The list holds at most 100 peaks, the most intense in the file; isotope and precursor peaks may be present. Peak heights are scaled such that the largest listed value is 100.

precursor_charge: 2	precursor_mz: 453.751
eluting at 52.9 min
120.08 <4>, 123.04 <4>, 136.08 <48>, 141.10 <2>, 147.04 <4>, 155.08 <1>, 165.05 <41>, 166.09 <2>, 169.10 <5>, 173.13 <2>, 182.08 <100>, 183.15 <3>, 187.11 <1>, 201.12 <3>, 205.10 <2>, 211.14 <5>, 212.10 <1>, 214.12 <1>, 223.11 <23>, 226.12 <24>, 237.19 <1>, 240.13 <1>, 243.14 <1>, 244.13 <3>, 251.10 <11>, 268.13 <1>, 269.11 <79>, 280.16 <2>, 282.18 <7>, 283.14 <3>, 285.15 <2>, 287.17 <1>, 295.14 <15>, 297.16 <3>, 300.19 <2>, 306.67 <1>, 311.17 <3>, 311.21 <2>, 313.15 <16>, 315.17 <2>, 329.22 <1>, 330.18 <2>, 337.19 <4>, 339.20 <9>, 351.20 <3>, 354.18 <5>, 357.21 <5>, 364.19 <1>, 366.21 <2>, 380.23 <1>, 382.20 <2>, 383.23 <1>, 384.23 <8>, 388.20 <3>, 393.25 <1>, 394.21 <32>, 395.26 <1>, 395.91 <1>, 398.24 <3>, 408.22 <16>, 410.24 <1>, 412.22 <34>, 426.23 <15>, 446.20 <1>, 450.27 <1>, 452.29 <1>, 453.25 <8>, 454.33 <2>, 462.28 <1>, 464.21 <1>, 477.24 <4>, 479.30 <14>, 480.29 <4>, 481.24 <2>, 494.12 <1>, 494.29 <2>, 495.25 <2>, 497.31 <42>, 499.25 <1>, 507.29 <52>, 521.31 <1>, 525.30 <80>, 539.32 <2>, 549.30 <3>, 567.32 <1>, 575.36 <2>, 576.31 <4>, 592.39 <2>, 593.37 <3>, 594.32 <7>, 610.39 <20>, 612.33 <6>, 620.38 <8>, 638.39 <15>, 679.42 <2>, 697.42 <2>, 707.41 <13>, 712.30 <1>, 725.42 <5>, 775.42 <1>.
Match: GPGLSLISY (confident)
Modifications: none; Chemical formula: C42H67N9O13; Calculated mass: 905.4858 Da; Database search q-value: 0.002; Protein: CD177 antigen (CD177, Q8N6Q3); Species: Homo sapiens; Residues the ladder does not order: G1-P2, L4-S5
Peaks accounted for: 136.08 = immonium Y, 155.08 = b2+, 173.13 = int. LS-CO, 182.08 = y1+, 201.12 = int. LS, 212.10 = b3+, 251.10 = y2-H2O+, 269.11 = y2+, 364.19 = y3-H2O+, 384.23 = a5+, 394.21 = b5-H2O+, 412.22 = b5+, 497.31 = a6+, 507.29 = b6-H2O+, 525.30 = b6+, 610.39 = a7+, 620.38 = b7-H2O+, 638.39 = b7+, 697.42 = a8+, 707.41 = b8-H2O+, 725.42 = b8+

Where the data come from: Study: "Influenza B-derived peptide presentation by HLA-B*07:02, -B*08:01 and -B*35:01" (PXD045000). The sample was prepared from Homo sapiens. Conditions of this sample: strain: C1R.B*35:01; material: B-lymphoblastoid cells; genotype: transfected with HLA-B*35:01; treatment: uninfected; extract: HLA class I peptides immunopurified with W6/32 antibody; fraction: pool 8. The samples were not digested with a protease. Data were collected on Q Exactive.